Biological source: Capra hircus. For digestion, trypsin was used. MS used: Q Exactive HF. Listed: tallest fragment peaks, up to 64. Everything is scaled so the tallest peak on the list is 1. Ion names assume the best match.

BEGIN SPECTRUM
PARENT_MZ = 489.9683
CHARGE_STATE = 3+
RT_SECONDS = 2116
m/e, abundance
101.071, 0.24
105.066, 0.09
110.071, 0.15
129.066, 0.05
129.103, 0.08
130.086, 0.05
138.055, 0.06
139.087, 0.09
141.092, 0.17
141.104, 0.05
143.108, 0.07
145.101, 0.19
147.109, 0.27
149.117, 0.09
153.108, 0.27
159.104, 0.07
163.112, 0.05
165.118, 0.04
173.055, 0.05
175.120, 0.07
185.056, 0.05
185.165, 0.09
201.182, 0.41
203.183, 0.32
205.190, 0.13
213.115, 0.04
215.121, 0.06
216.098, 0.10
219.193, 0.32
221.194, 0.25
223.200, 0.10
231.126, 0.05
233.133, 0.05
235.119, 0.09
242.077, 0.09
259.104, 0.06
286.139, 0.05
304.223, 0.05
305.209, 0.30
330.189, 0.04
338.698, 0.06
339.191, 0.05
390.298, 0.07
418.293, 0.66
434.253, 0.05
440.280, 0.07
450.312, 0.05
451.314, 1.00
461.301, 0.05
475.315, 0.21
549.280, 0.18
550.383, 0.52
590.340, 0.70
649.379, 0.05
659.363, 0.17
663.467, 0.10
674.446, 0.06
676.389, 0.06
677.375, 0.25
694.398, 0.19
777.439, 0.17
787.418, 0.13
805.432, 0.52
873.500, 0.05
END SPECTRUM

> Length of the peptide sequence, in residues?
Residues: 8.

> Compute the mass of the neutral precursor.
The neutral mass is 1466.883 Da, from (m/z − 1.00728) × 3.

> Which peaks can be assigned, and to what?
451.314 y1+
550.383 y2+
663.467 y3+
418.293 b1+
475.315 b2+
590.340 b3+
677.375 b4+
805.432 b5+
659.363 b4-H2O+
787.418 b5-H2O+
390.298 a1+
649.379 a4+
777.439 a5+
173.055 int(GD)
216.098 int(SQ)
101.071 Imm-Q
305.209 intact tag

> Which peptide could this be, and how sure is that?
{"[iTRAQ8plex]-LGDSQLVK[iTRAQ8plex]": "99%"}

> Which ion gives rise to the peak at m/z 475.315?
The signal at m/z 475.315 corresponds to b2+, namely the first 2 residues (LG), charge 1+.

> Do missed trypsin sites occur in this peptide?
No.